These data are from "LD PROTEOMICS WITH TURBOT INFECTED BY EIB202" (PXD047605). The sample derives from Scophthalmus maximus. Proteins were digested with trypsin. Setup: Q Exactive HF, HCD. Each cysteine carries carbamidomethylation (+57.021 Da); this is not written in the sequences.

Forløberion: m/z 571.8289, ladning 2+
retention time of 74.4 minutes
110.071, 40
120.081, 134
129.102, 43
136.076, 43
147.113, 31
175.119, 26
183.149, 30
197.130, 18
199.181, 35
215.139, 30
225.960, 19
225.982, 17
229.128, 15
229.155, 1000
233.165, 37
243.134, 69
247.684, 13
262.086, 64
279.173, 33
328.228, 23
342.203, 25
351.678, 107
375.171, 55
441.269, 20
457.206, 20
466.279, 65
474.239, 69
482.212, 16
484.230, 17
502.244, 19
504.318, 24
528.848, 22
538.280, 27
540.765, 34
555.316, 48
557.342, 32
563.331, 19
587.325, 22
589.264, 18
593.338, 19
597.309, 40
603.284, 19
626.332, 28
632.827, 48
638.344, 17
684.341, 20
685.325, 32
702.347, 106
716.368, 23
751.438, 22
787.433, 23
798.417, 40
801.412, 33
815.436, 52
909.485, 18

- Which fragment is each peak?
  229.155 = y2 | 328.228 = y3 | 243.134 = b2 | 342.203 = b3 | 441.269 = b4 | 555.316 = b5 | 702.347 = b6 | 815.436 = b7 | 538.280 = b5-NH3 | 684.341 = b6-H2O | 685.325 = b6-NH3 | 751.438 = b7-CH4SO | 798.417 = b7-NH3 | 215.139 = a2 | 197.130 = internal VP | 262.086 = internal NM[Oxidation] | 375.171 = internal NM[Oxidation]L | 474.239 = internal VNM[Oxidation]L

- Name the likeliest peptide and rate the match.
  IEVVNM[Oxidation]LVPL (prob. 0.99)